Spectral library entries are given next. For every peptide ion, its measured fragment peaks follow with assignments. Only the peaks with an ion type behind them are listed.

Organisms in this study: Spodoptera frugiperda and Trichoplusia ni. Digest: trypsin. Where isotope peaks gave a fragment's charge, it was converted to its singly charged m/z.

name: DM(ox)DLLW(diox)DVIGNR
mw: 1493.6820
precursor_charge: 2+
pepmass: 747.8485
mz_values: [112.087,158.092,175.119,199.071,201.123,229.117,245.058,263.069,272.135,289.161,314.098,329.156,334.102,346.182,360.084,376.152,378.096,427.183,433.171,442.239,447.188,459.267,463.184,491.179,546.254,558.334,560.268,576.271,604.263,673.361,874.403,891.429,987.492,1004.513,1117.597,1232.625]
intensity_values: [22,42,234,166,54,55,39,528,46,62,222,79,39,543,133,54,1000,36,53,56,53,266,139,144,46,382,23,22,24,216,247,453,26,541,187,281]
label: ["R-17 immonium","y1-17","y1","b2-64","int. DL-28","int. DL","b2-18","b2","y2-17","y2","b3-64","y3-17","int. W(diox)D","y3","b3-18","int. M(ox)DL","b3","b4-64","int. W(diox)DV","y4-17","int. LW(diox)D","y4","a4","b4","int. LW(diox)DV","y5","int. DLLW(diox)","a5","b5","y6","y7-17","y7","y8-17","y8","y9","y10"]
How sure: good, 90%

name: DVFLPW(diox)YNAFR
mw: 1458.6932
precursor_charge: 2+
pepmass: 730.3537
mz_values: [120.081,136.076,157.109,158.092,175.119,183.149,187.108,211.144,215.103,233.165,261.159,288.135,316.127,362.171,393.225,507.265,664.274,670.331,871.373,888.398,968.426,985.453,1098.533,1245.607]
intensity_values: [683,81,16,29,207,26,318,16,376,97,24,22,59,167,18,26,25,107,195,76,43,1000,118,59]
label: ["F immonium","Y immonium","y1-18","y1-17","y1","int. LP-28","a2","int. LP","b2","int. FL-28","int. FL","int. PW(diox)-28","int. PW(diox)","b3","y3","y4","int. PW(diox)YNA","y5","y6-17","y6","y7-17","y7","y8","y9"]
How sure: good, 90%

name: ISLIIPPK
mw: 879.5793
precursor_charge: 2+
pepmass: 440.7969
mz_values: [129.102,130.086,147.113,173.129,183.113,183.149,195.113,199.181,201.124,211.144,226.156,227.176,244.166,296.197,314.207,323.209,341.218,399.298,427.291,454.303,567.384,680.476,767.504]
intensity_values: [131,75,129,195,53,37,25,98,231,48,32,69,200,96,136,43,1000,13,18,91,14,30,83]
label: ["y1-18","y1-17","y1","a2","b2-18","int. IP-28","int. PP","int. LI-28","b2","int. IP","y2-18","int. LI","y2","b3-18","b3","y3-18","y3","a4","b4","y4","y5","y6","y7"]
How sure: firm, 99%

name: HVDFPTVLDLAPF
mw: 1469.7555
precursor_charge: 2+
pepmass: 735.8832
mz_values: [110.071,120.081,141.102,166.086,169.097,185.165,201.123,209.139,213.159,229.119,237.135,245.129,263.139,328.189,334.147,334.181,340.161,352.162,471.239,499.231,526.289,679.324,697.328,778.385,796.396,909.486,1024.507,1137.589,1208.621]
intensity_values: [147,150,11,10,36,28,71,46,12,68,63,11,1000,15,25,16,14,40,20,98,62,75,65,64,114,14,177,23,26]
label: ["H immonium","F immonium","int. AP-28","y1","int. AP","int. VL-28","int. TV","a2","int. VL","int. LD","b2","y2-18","y2","int. VLD","b3-18","y3","b6-18^2","b3","a4","b4","int. PTVLD","b6-18","b6","b7-18","b7","b8","b9","b10","b11"]
How sure: firm, 99%

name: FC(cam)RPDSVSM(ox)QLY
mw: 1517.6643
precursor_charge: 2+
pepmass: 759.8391
mz_values: [120.081,136.076,182.081,295.166,363.132,464.206,676.285,763.318,834.392,862.387,931.407,949.418,1032.456,1078.451,1096.455,1160.514,1196.515,1224.514]
intensity_values: [430,286,368,197,353,330,560,364,694,1000,660,639,307,157,604,575,230,335]
label: ["F immonium","Y immonium","y1","y2","int. SM(ox)Q","b3","b5","b6","a7","b7","b8-18","b8","b9-64","b9-18","b9","b10-64","a10","b10"]
How sure: firm, 99%